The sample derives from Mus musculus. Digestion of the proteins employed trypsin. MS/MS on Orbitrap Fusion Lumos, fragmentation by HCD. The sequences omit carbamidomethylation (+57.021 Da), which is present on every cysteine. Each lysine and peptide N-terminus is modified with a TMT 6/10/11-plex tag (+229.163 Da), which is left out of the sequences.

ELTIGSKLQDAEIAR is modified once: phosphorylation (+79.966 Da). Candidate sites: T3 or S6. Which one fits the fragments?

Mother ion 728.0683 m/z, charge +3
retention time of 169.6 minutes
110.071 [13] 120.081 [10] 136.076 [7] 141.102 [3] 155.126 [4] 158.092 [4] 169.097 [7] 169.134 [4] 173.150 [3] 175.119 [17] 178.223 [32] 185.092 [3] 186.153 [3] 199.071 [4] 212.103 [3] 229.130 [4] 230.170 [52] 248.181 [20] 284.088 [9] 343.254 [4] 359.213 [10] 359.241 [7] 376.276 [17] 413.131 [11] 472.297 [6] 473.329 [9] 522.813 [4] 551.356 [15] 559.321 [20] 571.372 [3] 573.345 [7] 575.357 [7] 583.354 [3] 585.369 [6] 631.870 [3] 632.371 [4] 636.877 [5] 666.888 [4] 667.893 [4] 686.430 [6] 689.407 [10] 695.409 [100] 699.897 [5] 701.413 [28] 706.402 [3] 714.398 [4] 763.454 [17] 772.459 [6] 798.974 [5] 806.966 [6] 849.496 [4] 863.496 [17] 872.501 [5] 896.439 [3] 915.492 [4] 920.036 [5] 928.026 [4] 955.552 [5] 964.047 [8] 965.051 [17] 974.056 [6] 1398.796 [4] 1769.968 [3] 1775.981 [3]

The peptide is ELTIGS(+79.97)KLQDAEIAR; the site is S6. b3 at 573.345 and b4 at 686.430 can be matched with the modification on S6, but not with it on T3.

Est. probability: 99%
Peaks accounted for: 158.092 = y1-NH3; 175.119 = y1; 229.130 = y2-NH3; 230.170 = tag ion; 359.213 = b1; 359.241 = y3; 472.297 = b2; 559.321 = y5; 573.345 = b3; 585.369 = b7-H3PO4^2; 636.877 = y9^2; 686.430 = b4; 695.409 = p-H3PO4^3; 699.897 = y11-H3PO4^2; 763.454 = b10-H3PO4^2; 798.974 = b11-H3PO4^2; 806.966 = y13-H3PO4^2; 863.496 = b12-H3PO4^2; 915.492 = y8; 920.036 = b13-H3PO4^2; 955.552 = b14-H3PO4^2; 1398.796 = y11-H3PO4